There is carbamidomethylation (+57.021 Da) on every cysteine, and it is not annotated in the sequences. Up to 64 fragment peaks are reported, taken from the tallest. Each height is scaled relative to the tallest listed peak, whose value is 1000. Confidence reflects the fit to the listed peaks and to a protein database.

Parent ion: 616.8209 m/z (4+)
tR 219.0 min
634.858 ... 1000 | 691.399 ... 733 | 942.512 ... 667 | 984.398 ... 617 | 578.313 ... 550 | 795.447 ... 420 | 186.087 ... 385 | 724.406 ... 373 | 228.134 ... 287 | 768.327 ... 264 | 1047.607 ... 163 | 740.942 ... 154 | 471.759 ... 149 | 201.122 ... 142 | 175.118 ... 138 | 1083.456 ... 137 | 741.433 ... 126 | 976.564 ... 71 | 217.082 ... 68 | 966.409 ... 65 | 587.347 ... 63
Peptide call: HVNTNSDSEVLLNVFAHELAVR
Assignment confidence: 90%
PTMs: none; Elemental formula: C107H170N32O35; Calculated mass: 2463.2506 Da; Cleavages seen: 10 of 21; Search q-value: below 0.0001; Protein: Amidophosphoribosyltransferase (purF, Q88LD5); Position in protein: 121-142; Observed mass: 2463.254 Da; Order taken from the database: H1-D7, S8-E9, N13-V14, E18-V21
Ions assigned: y11^2 = 634.858 | y12^2 = 691.399 | y8 = 942.512 | b9 = 984.398 | y10^2 = 578.313 | y7 = 795.447 | y6 = 724.406 | int(LN) = 228.134 | b7 = 768.327 | y13^2 = 740.942 | y8^2 = 471.759 | y1 = 175.118 | b10 = 1083.456 | int(SE) = 217.082 | y5 = 587.347

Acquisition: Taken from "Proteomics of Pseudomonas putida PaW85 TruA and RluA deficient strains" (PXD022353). Biological source: Pseudomonas putida KT2440. Conditions of this sample: strain: PaW85 (KT2440 isogenic); material: whole cells; genotype: truA deletion; medium: M9 glucose + casamino acids; time: mid-log phase. The protease used was trypsin. Tandem mass spectra were obtained on LTQ Orbitrap XL.